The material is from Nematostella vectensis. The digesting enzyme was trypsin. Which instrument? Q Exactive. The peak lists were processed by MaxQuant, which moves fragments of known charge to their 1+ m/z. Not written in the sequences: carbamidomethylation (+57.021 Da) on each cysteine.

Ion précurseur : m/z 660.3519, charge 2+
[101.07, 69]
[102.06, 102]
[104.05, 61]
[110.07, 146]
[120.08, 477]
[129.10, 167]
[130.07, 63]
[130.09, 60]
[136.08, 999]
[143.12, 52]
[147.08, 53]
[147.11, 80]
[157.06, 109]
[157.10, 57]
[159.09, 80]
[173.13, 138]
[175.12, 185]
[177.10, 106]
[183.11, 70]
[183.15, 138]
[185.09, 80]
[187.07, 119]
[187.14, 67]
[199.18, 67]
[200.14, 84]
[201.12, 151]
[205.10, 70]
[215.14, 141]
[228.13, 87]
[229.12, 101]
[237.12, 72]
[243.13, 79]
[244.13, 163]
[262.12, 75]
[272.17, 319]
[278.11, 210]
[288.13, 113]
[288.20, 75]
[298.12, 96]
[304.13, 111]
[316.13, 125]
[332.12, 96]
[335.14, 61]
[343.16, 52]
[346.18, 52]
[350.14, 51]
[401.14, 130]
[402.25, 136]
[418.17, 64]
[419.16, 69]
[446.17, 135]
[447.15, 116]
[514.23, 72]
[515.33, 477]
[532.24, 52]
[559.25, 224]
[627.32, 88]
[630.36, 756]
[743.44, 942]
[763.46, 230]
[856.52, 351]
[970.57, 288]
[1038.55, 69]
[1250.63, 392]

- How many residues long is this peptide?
  11 residues in total.

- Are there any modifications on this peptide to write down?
  No modification to report.

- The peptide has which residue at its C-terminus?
  It is arginine (R).

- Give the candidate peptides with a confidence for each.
  EGYNLLDINLR - 99%

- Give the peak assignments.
  y1: 175.12
y2: 288.20
y3: 402.25
y4: 515.33
y5: 630.36
y6: 743.44
y7: 856.52
y8: 970.57
b2: 187.07
b3: 350.14
b3-H2O: 332.12
b4-H2O: 446.17
b4-NH3: 447.15
b5-H2O: 559.25
a1: 102.06
int NL-CO: 200.14
int LD-CO: 201.12
int NL: 228.13
int LD: 229.12
int YN: 278.11
int GYN: 335.14
int DIN: 343.16
imm. Y: 136.08

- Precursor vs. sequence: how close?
  Calculated m/z 660.3513 implies an error of +0.9 ppm.

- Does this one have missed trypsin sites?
  No missed sites.

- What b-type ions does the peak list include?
  b2 and b3.